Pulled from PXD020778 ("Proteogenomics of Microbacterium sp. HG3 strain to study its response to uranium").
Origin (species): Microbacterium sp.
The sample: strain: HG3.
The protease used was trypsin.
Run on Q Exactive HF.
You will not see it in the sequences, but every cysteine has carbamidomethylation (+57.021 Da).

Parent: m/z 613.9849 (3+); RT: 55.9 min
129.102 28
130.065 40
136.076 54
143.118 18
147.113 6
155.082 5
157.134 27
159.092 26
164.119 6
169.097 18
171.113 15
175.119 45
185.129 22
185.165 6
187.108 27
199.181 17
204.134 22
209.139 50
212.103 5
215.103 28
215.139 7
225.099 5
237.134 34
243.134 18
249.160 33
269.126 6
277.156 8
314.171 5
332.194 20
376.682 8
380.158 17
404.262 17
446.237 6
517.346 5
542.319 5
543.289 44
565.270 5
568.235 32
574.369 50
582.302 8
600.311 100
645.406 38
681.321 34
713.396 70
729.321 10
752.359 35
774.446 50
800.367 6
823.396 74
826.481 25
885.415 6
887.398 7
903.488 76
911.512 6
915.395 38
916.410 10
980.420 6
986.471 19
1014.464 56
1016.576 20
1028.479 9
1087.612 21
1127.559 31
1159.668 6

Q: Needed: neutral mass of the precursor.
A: 1838.933 Da, calculated as (m/z − 1.00728) × 3.

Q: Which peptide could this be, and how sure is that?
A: VDDDQRWVILGPNGAGK
Est. probability: 99%
Other candidates: none

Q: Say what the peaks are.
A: 147.113 (y1) | 204.134 (y2) | 332.194 (y4) | 446.237 (y5) | 543.289 (y6) | 600.311 (y7) | 713.396 (y8) | 826.481 (y9) | 215.103 (b2) | 729.321 (b6) | 915.395 (b7) | 1014.464 (b8) | 1127.559 (b9) | 129.102 (y1-H2O) | 187.108 (a2) | 887.398 (a7) | 986.471 (a8) | 269.126 (internal GPN) | 159.092 (imm. W)
Likely co-fragmented peptide: HVSDELAAIEEAGLTKR, charge 3, m/z 613.66; its peaks: 175.119 (y1) | 237.134 (b2) | 404.262 (y3) | 517.346 (y4) | 568.235 (b5) | 574.369 (y5) | 645.406 (y6) | 681.321 (b6) | 752.359 (b7) | 774.446 (y7) | 823.396 (b8) | 903.488 (y8) | 1016.576 (y9) | 1087.612 (y10)